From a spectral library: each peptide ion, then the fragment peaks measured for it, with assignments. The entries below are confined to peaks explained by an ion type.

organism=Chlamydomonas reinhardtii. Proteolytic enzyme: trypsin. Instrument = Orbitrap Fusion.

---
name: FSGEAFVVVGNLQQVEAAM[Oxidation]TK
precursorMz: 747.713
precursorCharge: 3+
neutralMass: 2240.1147
productMz: [171.148, 187.070, 199.144, 235.107, 242.151, 285.155, 395.196, 421.173, 473.271, 474.199, 492.213, 537.268, 602.316, 666.314, 701.385, 738.349, 765.382, 837.407, 893.434, 1021.499]
intensity: [15, 20, 27, 19, 16, 17, 30, 18, 23, 21, 19, 69, 35, 100, 19, 50, 64, 33, 83, 22]
assignment: ["internal VV-CO", "internal GE", "internal VV", "b2", "internal LQ", "internal GNL", "y3", "b4", "y5-CH4SO", "b5-H2O", "b5", "y5", "y6-CH4SO", "y6", "y7-CH4SO", "b7", "y7", "b8", "y8", "y9"]
Chance of being right: 0.99